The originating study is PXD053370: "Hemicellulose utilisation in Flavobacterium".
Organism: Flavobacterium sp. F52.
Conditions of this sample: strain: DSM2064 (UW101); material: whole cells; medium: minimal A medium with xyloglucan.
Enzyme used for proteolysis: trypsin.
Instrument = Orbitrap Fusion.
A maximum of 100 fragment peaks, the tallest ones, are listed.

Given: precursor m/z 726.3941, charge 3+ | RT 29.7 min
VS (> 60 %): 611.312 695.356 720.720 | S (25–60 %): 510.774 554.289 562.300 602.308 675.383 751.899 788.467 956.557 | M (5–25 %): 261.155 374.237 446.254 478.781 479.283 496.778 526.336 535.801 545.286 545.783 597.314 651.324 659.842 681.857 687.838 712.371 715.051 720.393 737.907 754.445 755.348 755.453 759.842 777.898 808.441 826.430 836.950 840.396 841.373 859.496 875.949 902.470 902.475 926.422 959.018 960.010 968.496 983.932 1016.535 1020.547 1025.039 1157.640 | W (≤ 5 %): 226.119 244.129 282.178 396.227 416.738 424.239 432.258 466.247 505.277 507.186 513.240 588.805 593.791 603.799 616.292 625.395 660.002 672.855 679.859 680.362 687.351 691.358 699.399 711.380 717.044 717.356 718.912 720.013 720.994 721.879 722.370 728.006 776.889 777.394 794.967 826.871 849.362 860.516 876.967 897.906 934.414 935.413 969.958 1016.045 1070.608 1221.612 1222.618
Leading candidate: KIGQVVEHESNPAILGMINK
ID confidence: 50%
Next best: KLGQVVEHESNPAILGMINK, 50%
These differ only by I and L, which have the same mass.
Precursor neutral mass: 2176.160 Da
Fragment assignments under the best match: 244.129 -> y2-NH3, 261.155 -> y2, 282.178 -> b3-NH3, 374.237 -> y3, 446.254 -> b8^2, 478.781 -> y9^2, 479.283 -> y9^2+i, 505.277 -> y4, 510.774 -> b9^2, 526.336 -> b5, 535.801 -> y10^2, 545.783 -> b10-NH3^2, 554.289 -> b10^2, 562.300 -> y5, 602.308 -> b11-H2O^2, 611.312 -> b11^2, 625.395 -> b6, 651.324 -> b12-NH3^2, 659.842 -> b12^2, 675.383 -> y6, 695.356 -> b13^2, 712.371 -> y13^2, 720.393 -> parent-H2O^3, 720.720 -> parent-NH3^3, 751.899 -> b14^2, 754.445 -> b7, 776.889 -> y14^2, 777.394 -> y14^2+i, 777.898 -> y14^2+2i, 788.467 -> y7, 808.441 -> b15^2, 826.430 -> y15^2, 836.950 -> b16^2, 859.496 -> y8, 875.949 -> y16^2, 902.475 -> b17^2, 956.557 -> y9, 959.018 -> b18^2, 968.496 -> y18^2, 1016.045 -> b19^2, 1016.535 -> y19-NH3^2, 1020.547 -> b9, 1025.039 -> y19^2, 1070.608 -> y10, 1157.640 -> y11, 1221.612 -> b11